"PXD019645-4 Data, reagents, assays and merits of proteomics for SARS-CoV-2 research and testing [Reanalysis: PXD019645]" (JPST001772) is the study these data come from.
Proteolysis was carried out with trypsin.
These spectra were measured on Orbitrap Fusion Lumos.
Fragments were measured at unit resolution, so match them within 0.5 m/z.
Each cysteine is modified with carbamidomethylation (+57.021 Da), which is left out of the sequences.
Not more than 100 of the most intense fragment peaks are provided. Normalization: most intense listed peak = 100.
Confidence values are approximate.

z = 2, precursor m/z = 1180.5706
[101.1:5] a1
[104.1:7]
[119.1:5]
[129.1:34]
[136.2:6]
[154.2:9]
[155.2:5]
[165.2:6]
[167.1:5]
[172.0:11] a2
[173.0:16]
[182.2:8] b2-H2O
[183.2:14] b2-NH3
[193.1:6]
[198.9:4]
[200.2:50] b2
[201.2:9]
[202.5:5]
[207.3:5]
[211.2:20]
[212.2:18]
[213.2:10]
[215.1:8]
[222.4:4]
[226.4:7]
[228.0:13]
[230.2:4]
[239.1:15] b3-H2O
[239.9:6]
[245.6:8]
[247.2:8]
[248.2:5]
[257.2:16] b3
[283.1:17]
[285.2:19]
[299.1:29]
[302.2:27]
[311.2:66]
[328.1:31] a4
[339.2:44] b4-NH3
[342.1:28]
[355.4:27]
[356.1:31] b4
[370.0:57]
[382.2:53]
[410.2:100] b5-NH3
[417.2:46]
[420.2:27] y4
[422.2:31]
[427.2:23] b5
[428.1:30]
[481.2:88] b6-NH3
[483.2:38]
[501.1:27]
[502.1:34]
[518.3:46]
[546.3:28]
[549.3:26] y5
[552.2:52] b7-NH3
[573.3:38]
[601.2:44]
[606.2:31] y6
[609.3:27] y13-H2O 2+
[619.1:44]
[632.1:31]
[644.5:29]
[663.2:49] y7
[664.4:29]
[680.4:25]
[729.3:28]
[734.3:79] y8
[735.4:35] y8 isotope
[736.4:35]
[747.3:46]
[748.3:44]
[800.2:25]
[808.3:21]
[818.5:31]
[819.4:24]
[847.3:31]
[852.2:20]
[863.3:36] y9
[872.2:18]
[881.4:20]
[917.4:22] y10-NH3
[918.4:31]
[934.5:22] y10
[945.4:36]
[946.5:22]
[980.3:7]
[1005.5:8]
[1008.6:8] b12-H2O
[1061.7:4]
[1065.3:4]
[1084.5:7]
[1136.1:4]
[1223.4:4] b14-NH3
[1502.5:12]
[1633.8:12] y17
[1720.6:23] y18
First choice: QAGVAAAASLVSVDGEAEAGGESGTR (0.99)
Mods: none | Theoretical neutral mass: 2359.1252 Da | Mass error: +0.6 ppm | Measured neutral mass: 2359.127 Da